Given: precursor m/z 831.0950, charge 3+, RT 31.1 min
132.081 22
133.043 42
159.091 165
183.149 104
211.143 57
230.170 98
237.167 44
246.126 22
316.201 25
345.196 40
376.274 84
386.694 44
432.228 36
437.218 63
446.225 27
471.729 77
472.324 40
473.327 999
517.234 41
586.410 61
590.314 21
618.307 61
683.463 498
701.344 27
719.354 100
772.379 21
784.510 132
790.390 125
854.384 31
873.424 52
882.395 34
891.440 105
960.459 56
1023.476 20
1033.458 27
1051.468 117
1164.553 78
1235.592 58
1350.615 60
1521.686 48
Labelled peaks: 376.274 is y1+, 473.327 is y2+, 237.167 is y2++, 586.410 is y3+, 683.463 is y4+, 784.510 is y5+, 345.196 is b1+, 432.228 is b2+, 618.307 is b3+, 719.354 is b4+, 790.390 is b5+, 891.440 is b6+, 1051.468 is b7+, 1164.553 is b8+, 1235.592 is b9+, 1350.615 is b10+, 1521.686 is b12+, 701.344 is b4-H2O+, 772.379 is b5-H2O+, 873.424 is b6-H2O+, 1033.458 is b7-H2O+, 590.314 is a3+, 1023.476 is a7+, 183.149 is internal-PL-CO, 211.143 is internal-PL, 133.043 is Imm-C(cam), 159.091 is Imm-W, 230.170 is cleaved tag
Candidates, best first:
* [TMT6plex]-DSWTATC[Carbamidomethyl]LADGNWTPLPK[TMT6plex], 0.99
Molecular formula: C106[13C]8H173N25[15N]2O33S
Error: +0.5 ppm
Bonds covered: 16 of 17
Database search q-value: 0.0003
Protein: Sushi domain-containing protein (A0A8V1ACY5)
Protein positions: 401-418
Protein's organism: Gallus gallus
Order taken from the database: G11-N12

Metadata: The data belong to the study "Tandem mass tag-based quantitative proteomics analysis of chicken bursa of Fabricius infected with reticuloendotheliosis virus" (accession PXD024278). Derived from Gallus gallus. Recorded for this sample: strain: specific-pathogen-free chicken; material: bursa of Fabricius; fraction: 5. The protease here was trypsin. The instrument in this experiment was Q Exactive Plus; ions were fragmented by HCD.